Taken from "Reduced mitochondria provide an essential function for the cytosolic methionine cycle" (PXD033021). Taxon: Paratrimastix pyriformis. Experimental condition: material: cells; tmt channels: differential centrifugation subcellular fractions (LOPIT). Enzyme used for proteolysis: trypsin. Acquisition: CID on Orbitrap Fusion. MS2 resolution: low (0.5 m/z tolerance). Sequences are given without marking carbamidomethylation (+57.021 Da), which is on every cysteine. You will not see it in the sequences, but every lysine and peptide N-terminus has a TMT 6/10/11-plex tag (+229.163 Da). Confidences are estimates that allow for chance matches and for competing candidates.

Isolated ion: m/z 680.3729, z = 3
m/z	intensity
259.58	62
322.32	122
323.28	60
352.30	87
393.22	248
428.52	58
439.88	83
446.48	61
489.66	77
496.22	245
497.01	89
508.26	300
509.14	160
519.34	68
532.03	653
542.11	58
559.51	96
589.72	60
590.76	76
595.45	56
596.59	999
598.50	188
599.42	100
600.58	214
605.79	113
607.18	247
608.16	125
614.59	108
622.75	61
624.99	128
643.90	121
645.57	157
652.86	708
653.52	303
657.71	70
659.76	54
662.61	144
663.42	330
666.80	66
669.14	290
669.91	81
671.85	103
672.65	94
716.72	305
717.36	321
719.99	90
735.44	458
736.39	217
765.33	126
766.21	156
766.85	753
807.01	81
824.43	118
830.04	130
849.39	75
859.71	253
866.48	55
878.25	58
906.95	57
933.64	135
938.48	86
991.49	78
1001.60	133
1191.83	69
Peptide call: ASFTEILAEIGAVDAFR
Confidence in the match: 0.99
Mods: only the fixed ones; Elemental formula: C90[13C]4H148N21[15N]O28; Calculated mass: 2038.0938 Da; Precursor error: +1.5 ppm; Intensity explained: 53%; Bonds covered: 9 of 16; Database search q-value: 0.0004
Fragment annotation: 322.32: y2, 393.22: y3, 489.66: y9²⁺, 508.26: y4, 532.03: b8²⁺, 596.59: b9²⁺, 607.18: y5, 608.16: y5 iso1, 643.90: b10-H2O²⁺, 652.86: b10²⁺, 717.36: b12²⁺, 735.44: y7, 736.39: y7 iso1, 765.33: b5, 766.85: b13²⁺, 824.43: b14²⁺, 859.71: b15²⁺, 991.49: b7, 1191.83: b9